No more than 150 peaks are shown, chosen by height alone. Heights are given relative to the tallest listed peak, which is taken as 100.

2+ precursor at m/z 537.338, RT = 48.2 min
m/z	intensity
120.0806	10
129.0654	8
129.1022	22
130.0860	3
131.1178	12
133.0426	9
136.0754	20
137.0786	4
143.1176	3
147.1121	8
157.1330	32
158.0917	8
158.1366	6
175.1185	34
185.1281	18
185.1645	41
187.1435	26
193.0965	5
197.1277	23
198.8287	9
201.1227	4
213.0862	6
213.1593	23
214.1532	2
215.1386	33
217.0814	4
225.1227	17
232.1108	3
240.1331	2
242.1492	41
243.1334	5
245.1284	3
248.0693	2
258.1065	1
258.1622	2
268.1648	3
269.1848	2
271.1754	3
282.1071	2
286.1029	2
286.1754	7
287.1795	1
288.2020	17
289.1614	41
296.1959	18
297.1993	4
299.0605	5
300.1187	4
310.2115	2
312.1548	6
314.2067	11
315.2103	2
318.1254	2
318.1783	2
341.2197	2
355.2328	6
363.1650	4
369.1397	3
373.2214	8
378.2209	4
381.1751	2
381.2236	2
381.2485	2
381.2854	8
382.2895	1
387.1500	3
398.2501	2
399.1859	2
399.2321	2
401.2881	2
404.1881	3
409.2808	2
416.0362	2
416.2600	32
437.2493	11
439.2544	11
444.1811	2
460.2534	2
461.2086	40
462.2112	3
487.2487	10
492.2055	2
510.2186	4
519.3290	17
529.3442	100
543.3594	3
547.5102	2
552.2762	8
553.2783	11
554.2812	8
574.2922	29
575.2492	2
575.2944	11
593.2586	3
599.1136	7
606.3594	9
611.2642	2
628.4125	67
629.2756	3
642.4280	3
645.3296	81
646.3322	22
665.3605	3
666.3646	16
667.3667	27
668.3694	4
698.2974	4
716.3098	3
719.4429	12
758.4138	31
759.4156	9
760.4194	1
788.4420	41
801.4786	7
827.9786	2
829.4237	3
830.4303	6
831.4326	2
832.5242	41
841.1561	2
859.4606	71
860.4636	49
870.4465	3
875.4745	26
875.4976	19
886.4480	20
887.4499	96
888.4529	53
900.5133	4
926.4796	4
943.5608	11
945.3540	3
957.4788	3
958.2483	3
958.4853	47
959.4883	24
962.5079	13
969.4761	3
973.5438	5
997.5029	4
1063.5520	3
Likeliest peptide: LQLLSPFKK
Match confidence: 90%
Mods: none; Molecular formula: C52H88N12O12; Monoisotopic mass: 1072.6645 Da; Neutral mass: 1072.661 Da
Peaks accounted for: 147.1121 (y1), 519.3290 (y4), 606.3594 (y5), 719.4429 (y6), 832.5242 (y7), 242.1492 (b2), 355.2328 (b3), 129.1022 (y1-H2O), 130.0860 (y1-NH3), 943.5608 (y8-NH3), 225.1227 (b2-NH3), 214.1532 (a2), 120.0806 (imm(F))
Probable co-eluting peptide: ELSSETSSC(cam)VLQIR (3+, m/z 536.93): 175.1185 (y1), 243.1334 (b2), 288.2020 (y2), 416.2600 (y3), 529.3442 (y4), 628.4125 (y5), 788.4420 (y6), 875.4745 (y7), 962.5079 (y8), 1063.5520 (y9)

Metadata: Taxonomy: Schistosoma mansoni. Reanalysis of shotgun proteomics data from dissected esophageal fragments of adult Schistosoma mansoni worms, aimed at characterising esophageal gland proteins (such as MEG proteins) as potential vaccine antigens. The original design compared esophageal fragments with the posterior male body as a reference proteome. Recorded for this sample: material: esophageal fragment of adult worm; time: adult, 45 days after mouse infection. Digestion enzyme: trypsin. Instrument = Q Exactive HF.